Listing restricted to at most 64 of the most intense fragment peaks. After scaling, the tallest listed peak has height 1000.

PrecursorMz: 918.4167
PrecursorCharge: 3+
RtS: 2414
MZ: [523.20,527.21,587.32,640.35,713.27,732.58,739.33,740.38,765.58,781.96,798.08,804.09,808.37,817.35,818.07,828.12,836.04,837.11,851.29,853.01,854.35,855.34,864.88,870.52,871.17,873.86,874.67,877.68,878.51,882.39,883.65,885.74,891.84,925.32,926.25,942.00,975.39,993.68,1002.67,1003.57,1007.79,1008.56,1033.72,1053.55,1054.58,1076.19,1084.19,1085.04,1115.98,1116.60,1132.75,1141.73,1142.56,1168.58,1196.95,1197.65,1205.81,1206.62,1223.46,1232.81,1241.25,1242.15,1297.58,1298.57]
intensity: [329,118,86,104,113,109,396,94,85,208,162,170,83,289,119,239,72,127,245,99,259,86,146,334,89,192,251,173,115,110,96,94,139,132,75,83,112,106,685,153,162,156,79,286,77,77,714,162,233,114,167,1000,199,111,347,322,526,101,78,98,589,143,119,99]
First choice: SGGAAQDYWALAHKEDKADTDTSC(cam)R
Certainty: firm, 99%
Lower-ranked matches: none in contention
PTMs: carbamidomethylation on C24
Chemical formula: C114H173N35O43S
Theoretical neutral mass: 2752.2147 Da
Share of listed intensity explained: 57%
Cleavages seen: 17 of 24
Observed mass: 2752.228 Da
Stretches of unproven order: S1-G2, G3-A4, W9-A10, T20-D21, T22-R25
Fragment assignments: 523.20: y4; 527.21: y9^2+; 587.32: b7 or b12-H2O^2+; 713.27: y12^2+; 739.33: y6; 740.38: y6 isotope; 781.96: y13^2+; 817.35: y14^2+; 854.35: y7; 855.34: y7 isotope; 870.52: y23^3+; 873.86: y15^2+; 925.32: y8; 926.25: y8 isotope; 1002.67: y17^2+; 1053.55: y9; 1054.58: y9 isotope; 1084.19: y18^2+; 1115.98: b21^2+; 1141.73: y19^2+; 1168.58: y10; 1205.81: y20^2+; 1241.25: y21^2+; 1297.58: y11; 1298.57: y11 isotope

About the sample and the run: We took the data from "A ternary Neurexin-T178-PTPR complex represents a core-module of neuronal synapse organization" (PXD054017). Organisms in this study: Mus musculus and Rattus norvegicus. Sample details: material: brain membrane fraction; treatment: control IgG affinity purification; method: Orbitrap Elite, CID top10. Proteins were subjected to digestion with trypsin. Ion dissociation was performed by CID. Fragment m/z values are accurate only to about 0.5.